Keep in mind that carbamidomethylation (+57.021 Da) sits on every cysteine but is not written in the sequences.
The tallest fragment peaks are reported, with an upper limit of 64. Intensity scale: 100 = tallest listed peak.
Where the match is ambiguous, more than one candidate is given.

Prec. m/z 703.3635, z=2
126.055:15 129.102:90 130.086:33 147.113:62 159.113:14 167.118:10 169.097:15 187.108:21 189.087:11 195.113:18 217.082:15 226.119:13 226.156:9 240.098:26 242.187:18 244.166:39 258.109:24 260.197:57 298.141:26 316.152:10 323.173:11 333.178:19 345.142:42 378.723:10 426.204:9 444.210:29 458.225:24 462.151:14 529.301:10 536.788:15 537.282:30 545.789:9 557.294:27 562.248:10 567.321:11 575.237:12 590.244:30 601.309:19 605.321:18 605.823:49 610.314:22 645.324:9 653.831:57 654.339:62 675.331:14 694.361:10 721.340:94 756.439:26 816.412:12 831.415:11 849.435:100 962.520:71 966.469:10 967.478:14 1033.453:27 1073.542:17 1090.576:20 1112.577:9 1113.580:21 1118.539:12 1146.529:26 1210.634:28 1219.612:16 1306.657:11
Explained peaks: 129.102 is y1-H2O, 130.086 is y1-NH3, 147.113 is y1, 159.113 is a2, 169.097 is b2-H2O, 187.108 is b2, 298.141 is b3-H2O, 316.152 is b3, 345.142 is internal SEQ, 426.204 is b4-H2O, 444.210 is b4, 458.225 is internal SEQL, 529.301 is a5, 537.282 is y9-NH3^2, 545.789 is y9^2, 557.294 is b5, 601.309 is y10-H2O^2, 610.314 is y10^2, 645.324 is y11-NH3^2, 653.831 is y11^2, 694.361 is p-H2O^2, 849.435 is y7, 962.520 is y8, 1073.542 is y9-NH3, 1090.576 is y9, 1219.612 is y10, 1306.657 is y11
Top candidate: VSEQLQAKM(ox)PMK, tentative, 60%; alternatively VSEQLQAKMPM(ox)K, tentative, 40%
Protein's organism: Homo sapiens

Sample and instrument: Organism of origin: Homo sapiens. Sample conditions: strain: HEK293T; material: Myc-BRD4 immunoprecipitate gel band; genotype: overexpression of Myc-BRD4. The sample was digested using trypsin. Measured on Orbitrap Fusion Lumos (HCD).